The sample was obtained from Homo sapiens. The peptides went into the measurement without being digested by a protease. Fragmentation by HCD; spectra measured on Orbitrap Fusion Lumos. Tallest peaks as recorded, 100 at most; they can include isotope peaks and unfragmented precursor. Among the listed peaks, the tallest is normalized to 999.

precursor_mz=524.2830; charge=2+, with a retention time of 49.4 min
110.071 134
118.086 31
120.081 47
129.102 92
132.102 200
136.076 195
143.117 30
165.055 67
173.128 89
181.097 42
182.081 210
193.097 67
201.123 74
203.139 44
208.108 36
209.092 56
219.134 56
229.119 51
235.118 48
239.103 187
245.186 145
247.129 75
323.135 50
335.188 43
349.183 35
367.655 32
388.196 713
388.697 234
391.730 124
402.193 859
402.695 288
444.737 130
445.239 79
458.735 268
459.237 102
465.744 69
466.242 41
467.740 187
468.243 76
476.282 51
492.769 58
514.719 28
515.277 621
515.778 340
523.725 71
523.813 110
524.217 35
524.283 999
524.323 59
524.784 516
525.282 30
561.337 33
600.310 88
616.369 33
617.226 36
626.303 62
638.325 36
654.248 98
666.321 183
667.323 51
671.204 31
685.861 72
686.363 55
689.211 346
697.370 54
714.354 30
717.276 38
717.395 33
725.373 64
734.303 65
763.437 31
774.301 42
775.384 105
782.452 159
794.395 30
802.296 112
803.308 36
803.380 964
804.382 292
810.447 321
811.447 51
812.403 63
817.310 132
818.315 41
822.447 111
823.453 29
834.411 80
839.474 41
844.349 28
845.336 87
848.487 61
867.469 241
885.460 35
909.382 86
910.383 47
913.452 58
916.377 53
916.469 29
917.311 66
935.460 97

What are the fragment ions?
110.071 immonium H; 132.102 y1; 181.097 a2; 209.092 b2; 245.186 y2; 402.193 b7^2; 402.695 b7^2 13C; 458.735 b8^2; 459.237 b8^2 13C; 515.277 precursor-H2O^2; 515.778 precursor-H2O^2 13C; 524.283 precursor^2; 524.784 precursor^2 13C; 525.282 precursor^2 13C2; 638.325 a6; 666.321 b6; 667.323 b6 13C; 775.384 a7; 803.380 b7; 804.382 b7 13C; 822.447 y7-NH3; 823.453 y7-NH3 13C; 839.474 y7; 916.469 b8

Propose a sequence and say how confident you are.
(-17.03)-QPATREHLL [confident]
Probably co-isolated: LTDRGGPLGY, 2+, precursor 524.78. Ions: 182.081 y1; 239.103 y2; 600.310 b6; 810.447 b8; 834.411 y8; 867.469 b9; 935.460 y9